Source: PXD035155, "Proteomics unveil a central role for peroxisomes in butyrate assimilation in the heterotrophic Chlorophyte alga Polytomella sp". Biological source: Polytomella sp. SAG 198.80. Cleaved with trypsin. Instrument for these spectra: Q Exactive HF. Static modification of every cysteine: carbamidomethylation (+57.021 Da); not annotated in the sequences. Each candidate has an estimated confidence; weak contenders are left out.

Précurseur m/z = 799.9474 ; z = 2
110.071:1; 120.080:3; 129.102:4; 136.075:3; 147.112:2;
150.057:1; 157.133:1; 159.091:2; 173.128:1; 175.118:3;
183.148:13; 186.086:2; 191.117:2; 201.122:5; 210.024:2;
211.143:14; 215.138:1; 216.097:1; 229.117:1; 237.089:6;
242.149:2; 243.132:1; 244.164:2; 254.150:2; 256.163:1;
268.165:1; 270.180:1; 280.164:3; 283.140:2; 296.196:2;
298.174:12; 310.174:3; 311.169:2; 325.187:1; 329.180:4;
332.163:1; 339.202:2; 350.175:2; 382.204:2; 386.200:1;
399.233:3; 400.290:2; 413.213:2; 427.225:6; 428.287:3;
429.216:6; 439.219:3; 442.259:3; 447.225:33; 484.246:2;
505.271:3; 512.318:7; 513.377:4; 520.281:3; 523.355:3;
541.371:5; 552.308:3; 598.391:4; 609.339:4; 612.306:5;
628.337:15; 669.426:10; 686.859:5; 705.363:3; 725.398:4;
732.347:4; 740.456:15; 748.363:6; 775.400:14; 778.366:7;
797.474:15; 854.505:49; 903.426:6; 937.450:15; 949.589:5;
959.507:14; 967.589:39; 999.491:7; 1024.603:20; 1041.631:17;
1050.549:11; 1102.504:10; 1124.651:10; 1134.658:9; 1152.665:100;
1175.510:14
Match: KVTVLGAAGGIGQPLSM
Estimated probability: 99%
Monoisotopic mass: 1597.8862 Da
Precursor error: -3.7 ppm
Backbone bonds with an ion: 13 of 16
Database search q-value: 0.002
Observed mass: 1597.880 Da
Peptide ends: one end was not made by the enzyme
Order taken from the database: K1-V4
Annotated peaks:
* 150.057 = y(1)+
* 173.128 = int(VT-CO)
* 186.086 = int(GQ)
* 201.122 = int(VT)
* 211.143 = b(2)-NH3+
* 237.089 = y(2)+
* 242.149 = int(LGA)
* 270.180 = int(VLG)
* 280.164 = int(PLS-H2O)
* 283.140 = int(GQP)
* 298.174 = int(PLS)
* 332.163 = y(3)-H2O+
* 339.202 = int(QPL)
* 350.175 = y(3)+
* 400.290 = a(4)+
* 428.287 = b(4)+
* 429.216 = y(4)-H2O+
* 447.225 = y(4)+
* 513.377 = a(5)+
* 523.355 = b(5)-H2O+
* 541.371 = b(5)+
* 598.391 = b(6)+
* 669.426 = b(7)+
* 740.456 = b(8)+
* 797.474 = b(9)+
* 854.505 = b(10)+
* 949.589 = b(11)-H2O+
* 967.589 = b(11)+
* 1024.603 = b(12)+
* 1134.658 = b(13)-H2O+
* 1152.665 = b(13)+